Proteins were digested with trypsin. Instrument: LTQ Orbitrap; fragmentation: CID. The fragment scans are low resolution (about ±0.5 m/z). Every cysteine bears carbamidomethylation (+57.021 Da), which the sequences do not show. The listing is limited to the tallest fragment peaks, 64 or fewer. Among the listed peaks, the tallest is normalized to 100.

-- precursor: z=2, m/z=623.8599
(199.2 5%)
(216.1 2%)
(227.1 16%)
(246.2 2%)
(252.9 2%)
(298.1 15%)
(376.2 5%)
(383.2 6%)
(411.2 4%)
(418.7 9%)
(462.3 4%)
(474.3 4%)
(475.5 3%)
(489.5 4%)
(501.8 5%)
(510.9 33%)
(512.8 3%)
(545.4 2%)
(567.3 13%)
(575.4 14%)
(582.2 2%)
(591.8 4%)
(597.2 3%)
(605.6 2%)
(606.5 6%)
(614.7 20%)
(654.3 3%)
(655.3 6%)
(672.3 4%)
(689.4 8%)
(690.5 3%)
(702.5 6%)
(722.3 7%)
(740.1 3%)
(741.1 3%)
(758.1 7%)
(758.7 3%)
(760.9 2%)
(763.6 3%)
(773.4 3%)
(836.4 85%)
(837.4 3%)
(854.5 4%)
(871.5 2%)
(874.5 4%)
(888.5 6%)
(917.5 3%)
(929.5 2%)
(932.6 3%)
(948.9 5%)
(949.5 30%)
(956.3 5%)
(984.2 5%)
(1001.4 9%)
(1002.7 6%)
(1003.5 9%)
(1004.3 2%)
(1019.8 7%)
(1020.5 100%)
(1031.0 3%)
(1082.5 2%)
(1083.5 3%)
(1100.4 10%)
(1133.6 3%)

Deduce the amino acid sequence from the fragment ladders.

The precursor m/z of 623.8599 at charge 2+ translates to a neutral mass of 1245.705 Da.

Stepping through the y ions from the C-terminus, beginning from water plus a proton (19.018):
y2 246.2: +227.2 = a gap that may be A + R, or K/Q + V, or L/I + N (this step gives no order)
y4 474.3: +228.1 = a gap that may be D + L/I, or E + V, or M + P, or N + N (this step gives no order)
y5 575.4: +101.1 = T
y6 722.3: +146.9 = maybe F, or M(+15.99)
y7 836.4: +114.1 = N
y8 949.5: +113.1 = L/I
y9 1020.5: +71.0 = A
y10 1133.6: +113.1 = L/I
Subtract the last y ion from the whole peptide (MH+): 113.1 = L/I

Reading the b ions from the N-terminus, with a proton (1.007) as the start:
b2 227.1: +226.1 = a gap that may be E + P, or L/I + L/I (this step gives no order)
b3 298.1: +71.0 = A
b4 411.2: +113.1 = L/I
b6 672.3: +261.1 = a gap that may be C(+57.02) + T, or F + N, or M(+15.99) + N (this step gives no order)
b7 773.4: +101.1 = T
b8 888.5: +115.1 = D
b9 1001.4: +112.9 = L/I
b10 1100.4: +99.0 = V
Gap between the last b ion and the whole peptide (MH+, less water): 128.3 = K/Q

Reading, N- to C-terminus: LLALN[146.9]TDLV(K/Q) (unresolved stretches are given as masses). Each L may be isoleucine.

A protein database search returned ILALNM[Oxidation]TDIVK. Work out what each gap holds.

146.9: M[Oxidation], 147.035 by calculation
Calculated mass 1245.700 Da; observed 1245.705 Da.

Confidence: confident
Ions assigned: a2 = 199.2; b2 = 227.1; y2 = 246.2; b3 = 298.1; a4 = 383.2; b4 = 411.2; y7++ = 418.7; y4 = 474.3; y9++ = 510.9; y10++ = 567.3; y5 = 575.4; precursor-H2O++ = 614.7; b6-H2O = 654.3; b6-NH3 = 655.3; b6 = 672.3; y6 = 722.3; b7 = 773.4; y7 = 836.4; y7 M+1 = 837.4; b8 = 888.5; y8 = 949.5; b9 = 1001.4; y9-NH3 = 1003.5; y9-NH3 M+1 = 1004.3; y9 = 1020.5; b10-H2O = 1082.5; b10-NH3 = 1083.5; b10 = 1100.4; y10 = 1133.6